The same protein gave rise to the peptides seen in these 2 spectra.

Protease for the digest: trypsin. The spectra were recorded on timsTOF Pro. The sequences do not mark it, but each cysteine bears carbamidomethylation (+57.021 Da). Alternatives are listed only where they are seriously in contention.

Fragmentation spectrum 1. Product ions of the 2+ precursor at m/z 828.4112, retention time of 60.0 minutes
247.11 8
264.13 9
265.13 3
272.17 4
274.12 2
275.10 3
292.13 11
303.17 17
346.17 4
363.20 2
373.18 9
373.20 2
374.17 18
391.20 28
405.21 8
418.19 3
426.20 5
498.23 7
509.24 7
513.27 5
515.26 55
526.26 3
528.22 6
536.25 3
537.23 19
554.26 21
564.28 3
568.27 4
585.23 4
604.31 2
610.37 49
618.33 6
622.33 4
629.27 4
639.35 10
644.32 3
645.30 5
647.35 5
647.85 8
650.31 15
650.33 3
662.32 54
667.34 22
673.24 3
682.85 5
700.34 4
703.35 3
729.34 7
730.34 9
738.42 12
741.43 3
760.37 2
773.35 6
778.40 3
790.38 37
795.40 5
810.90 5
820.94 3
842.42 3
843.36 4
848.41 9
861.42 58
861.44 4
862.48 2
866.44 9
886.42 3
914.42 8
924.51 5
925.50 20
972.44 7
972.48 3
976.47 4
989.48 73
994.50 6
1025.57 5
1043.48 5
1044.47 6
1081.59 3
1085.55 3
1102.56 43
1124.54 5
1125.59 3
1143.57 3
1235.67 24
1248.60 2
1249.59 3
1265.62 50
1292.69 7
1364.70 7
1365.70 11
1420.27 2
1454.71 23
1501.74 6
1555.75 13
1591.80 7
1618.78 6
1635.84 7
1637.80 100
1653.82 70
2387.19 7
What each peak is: 264.13 a2+; 274.12 b2-H2O+; 275.10 b2-NH3+; 292.13 b2+; 303.17 y2+; 363.20 a3+; 373.18 b3-H2O+; 374.17 b3-NH3+; 391.20 b3+; 405.21 int. YLQ; 498.23 y4-NH3+; 515.26 y4+; 536.25 b4-H2O+; 537.23 b4-NH3+; 554.26 b4+; 639.35 a5+; 644.32 y5-H2O+; 645.30 y5-NH3+; 650.31 b5-NH3+; 662.32 y5+; 667.34 b5+; 682.85 y11++; 773.35 y6-NH3+; 790.38 y6+; 795.40 b6+; 861.42 y7+; 866.44 b7+; 972.44 y8-NH3+; 989.48 y8+; 994.50 b8+; 1102.56 y9+; 1124.54 b9-NH3+; 1248.60 y10-NH3+; 1265.62 y10+; 1364.70 y11+; 1365.70 y11+ iso1
Peptide: QYVYLQAQFPDQR (99%)

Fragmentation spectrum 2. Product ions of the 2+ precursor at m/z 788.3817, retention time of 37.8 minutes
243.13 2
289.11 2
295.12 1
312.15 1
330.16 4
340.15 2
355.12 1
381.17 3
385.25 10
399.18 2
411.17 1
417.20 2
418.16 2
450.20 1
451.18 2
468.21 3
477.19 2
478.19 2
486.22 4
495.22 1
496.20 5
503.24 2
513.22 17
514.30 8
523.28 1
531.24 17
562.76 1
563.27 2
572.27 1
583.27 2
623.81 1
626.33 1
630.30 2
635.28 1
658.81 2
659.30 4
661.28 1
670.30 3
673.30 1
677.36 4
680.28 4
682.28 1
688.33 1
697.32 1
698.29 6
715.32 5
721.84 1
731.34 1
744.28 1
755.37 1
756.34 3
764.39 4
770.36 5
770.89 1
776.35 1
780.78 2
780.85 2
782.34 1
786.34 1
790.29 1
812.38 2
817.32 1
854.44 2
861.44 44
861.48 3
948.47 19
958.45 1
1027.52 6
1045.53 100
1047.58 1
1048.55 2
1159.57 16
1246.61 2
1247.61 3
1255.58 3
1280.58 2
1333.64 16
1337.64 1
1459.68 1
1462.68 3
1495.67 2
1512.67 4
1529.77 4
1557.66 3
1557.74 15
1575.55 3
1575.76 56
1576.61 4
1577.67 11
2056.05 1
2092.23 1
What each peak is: 243.13 b2+; 312.15 b3-H2O+; 330.16 b3+; 385.25 y3+; 399.18 b4-H2O+; 417.20 b4+; 418.16 int. ESSN; 503.24 a5+; 513.22 b5-H2O+; 514.30 y4+; 531.24 b5+; 623.81 y11++; 658.81 y12-NH3++; 677.36 y5+; 697.32 b7-H2O+; 698.29 b7-NH3+; 715.32 b7+; 764.39 y6+; 812.38 b8+; 861.44 y7+; 948.47 y8+; 1027.52 y9-H2O+; 1045.53 y9+; 1159.57 y10+; 1246.61 y11+; 1247.61 y11+ iso1; 1333.64 y12+; 1462.68 y13+; 1575.76 precursor+
Peptide: LESSNPSPSYEPLR (99%)

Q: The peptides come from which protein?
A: NTR domain-containing protein (LOC116065087, A0A8D0A7E9, Sander lucioperca).